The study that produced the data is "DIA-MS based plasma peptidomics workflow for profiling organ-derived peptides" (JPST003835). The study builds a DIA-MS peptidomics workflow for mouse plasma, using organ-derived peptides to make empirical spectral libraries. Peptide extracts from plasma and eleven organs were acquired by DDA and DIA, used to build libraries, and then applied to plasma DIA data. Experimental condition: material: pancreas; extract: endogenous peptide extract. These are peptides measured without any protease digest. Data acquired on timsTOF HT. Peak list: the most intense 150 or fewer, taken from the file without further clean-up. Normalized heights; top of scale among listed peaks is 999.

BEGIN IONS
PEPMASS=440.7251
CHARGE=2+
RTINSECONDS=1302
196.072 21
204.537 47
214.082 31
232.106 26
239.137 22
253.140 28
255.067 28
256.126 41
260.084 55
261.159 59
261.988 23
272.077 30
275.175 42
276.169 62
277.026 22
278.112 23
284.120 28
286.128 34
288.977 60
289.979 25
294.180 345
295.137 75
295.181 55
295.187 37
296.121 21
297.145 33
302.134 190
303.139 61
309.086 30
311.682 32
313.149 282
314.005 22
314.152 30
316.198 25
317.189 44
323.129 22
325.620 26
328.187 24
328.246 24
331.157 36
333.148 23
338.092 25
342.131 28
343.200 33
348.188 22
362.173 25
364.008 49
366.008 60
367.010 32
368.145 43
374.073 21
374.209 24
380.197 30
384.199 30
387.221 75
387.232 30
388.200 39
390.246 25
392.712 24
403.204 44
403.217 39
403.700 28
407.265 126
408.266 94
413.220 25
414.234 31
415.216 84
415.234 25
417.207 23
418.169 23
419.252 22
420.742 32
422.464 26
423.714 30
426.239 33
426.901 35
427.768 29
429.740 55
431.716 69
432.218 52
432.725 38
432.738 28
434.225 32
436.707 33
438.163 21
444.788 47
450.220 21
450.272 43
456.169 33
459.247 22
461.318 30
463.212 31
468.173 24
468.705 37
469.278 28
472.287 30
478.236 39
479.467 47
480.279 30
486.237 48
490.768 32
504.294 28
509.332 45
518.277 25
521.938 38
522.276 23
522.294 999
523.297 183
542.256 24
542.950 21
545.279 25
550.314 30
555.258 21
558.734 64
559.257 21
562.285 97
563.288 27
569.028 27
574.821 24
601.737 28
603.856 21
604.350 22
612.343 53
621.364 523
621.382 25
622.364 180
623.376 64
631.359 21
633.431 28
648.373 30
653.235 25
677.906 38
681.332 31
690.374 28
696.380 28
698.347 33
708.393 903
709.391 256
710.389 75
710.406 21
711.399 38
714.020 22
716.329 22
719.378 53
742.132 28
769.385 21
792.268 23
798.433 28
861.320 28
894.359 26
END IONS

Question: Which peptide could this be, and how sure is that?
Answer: GDSVDIFK
Probability: 99%
Other candidates: nothing close

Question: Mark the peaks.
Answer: y4-17^2 253.140, b3 260.084, internal IF 261.159, y2-18 276.169, y2 294.180, y2 M+1 295.181, internal DSV 302.134, internal DSV M+1 303.139, internal VDI 328.187, y3-17 390.246, y7-18^2 403.204, y7-17^2 403.700, y3 407.265, internal SVDI 415.216, p-18^2 431.716, p-18^2 M+1 432.218, b5-18 456.169, y4 522.294, y4 M+1 523.297, y5 621.364, y5 M+1 622.364, y6-18 690.374, y6 708.393, y6 M+1 709.391, y6 M+2 710.389, y6 M+3 711.399, b7-18 716.329

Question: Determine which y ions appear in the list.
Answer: y2, y3, y4, y5 and y6.

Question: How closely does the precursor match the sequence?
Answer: Calculation gives m/z 440.7242, hence an error of +2.1 ppm.